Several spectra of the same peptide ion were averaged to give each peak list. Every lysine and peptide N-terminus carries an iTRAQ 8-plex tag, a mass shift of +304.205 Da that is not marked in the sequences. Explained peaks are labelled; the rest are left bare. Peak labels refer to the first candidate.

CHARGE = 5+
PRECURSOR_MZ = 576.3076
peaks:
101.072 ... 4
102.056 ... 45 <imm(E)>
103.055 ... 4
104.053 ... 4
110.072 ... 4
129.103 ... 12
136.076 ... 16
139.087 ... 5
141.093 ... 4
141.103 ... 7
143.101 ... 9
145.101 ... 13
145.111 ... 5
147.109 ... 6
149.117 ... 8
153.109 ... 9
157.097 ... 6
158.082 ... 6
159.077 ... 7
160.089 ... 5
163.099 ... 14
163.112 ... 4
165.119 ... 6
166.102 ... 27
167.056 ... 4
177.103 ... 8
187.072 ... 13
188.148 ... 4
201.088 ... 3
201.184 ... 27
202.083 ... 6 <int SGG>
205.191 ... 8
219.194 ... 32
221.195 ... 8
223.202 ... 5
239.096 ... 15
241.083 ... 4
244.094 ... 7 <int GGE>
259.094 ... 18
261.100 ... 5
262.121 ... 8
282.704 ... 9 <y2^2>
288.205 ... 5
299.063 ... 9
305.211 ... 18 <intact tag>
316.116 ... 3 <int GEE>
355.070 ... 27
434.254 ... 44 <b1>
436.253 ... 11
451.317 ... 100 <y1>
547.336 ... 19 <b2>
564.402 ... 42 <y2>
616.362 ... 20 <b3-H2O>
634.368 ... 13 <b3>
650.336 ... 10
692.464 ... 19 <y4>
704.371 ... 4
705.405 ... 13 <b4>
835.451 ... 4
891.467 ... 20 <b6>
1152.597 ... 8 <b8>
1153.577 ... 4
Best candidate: ELSAEGFNFIGTGVSGGEEGALK
Probability: 0.90
PTMs: only the fixed ones | Monoisotopic mass: 2876.5017 Da | Bonds covered: 9 of 22 | Organism: Escherichia coli

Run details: Sample: Escherichia coli. The spectra were recorded with HCD fragmentation.